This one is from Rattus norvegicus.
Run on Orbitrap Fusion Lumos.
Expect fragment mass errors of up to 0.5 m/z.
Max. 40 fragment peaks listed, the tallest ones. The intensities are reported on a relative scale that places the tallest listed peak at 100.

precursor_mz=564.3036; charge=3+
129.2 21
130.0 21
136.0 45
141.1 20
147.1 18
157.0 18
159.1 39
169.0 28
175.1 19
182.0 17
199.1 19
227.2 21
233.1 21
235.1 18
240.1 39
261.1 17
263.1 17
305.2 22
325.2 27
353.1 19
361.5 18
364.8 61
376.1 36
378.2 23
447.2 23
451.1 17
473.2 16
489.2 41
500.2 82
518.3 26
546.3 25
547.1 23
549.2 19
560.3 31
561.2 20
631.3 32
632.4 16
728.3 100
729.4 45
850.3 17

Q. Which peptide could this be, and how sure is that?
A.
1. M[Oxidation]LWFQGAIPAAIASAK 0.99

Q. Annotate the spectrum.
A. 130.0 is y1-NH3 | 147.1 is y1 | 159.1 is imm W | 233.1 is a2 | 261.1 is b2 | 305.2 is y3 | 364.8 is y8(2+) | 376.1 is y4 | 447.2 is b3 | 473.2 is b8-H2O(2+) | 489.2 is y5 | 549.2 is y12(2+) | 560.3 is y6 | 631.3 is y7 | 632.4 is y7+i | 728.3 is y8 | 729.4 is y8+i | 850.3 is b7